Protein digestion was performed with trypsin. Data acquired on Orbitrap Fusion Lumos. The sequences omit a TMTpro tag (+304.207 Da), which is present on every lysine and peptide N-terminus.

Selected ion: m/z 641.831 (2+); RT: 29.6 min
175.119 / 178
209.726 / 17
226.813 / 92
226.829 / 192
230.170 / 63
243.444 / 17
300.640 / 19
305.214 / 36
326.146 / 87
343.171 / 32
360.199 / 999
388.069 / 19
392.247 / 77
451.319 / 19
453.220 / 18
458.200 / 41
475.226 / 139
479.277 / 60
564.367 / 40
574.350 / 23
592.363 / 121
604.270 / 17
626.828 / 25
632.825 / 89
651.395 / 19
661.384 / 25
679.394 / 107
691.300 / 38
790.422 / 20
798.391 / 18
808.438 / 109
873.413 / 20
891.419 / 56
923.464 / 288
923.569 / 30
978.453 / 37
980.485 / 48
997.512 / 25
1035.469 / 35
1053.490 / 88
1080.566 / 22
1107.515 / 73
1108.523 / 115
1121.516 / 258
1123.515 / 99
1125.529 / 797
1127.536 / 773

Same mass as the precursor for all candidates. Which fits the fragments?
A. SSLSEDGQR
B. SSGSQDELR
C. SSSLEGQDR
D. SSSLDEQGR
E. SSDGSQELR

Result: A, SSLSEDGQR. b and y ions matched in the spectrum: 13 for A, 5 for B, 9 for C, 9 for D and 5 for E.

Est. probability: 99%
Assigned peaks:
- 175.119: y1
- 305.214: intact tag
- 343.171: y3-NH3
- 360.199: y3
- 392.247: b1
- 458.200: y4-NH3
- 475.226: y4
- 479.277: b2
- 564.367: a3
- 574.350: b3-H2O
- 592.363: b3
- 604.270: y5
- 632.825: precursor-H2O²⁺
- 651.395: a4
- 661.384: b4-H2O
- 679.394: b4
- 691.300: y6
- 790.422: b5-H2O
- 808.438: b5
- 873.413: y8-H2O
- 891.419: y8
- 923.464: b6
- 980.485: b7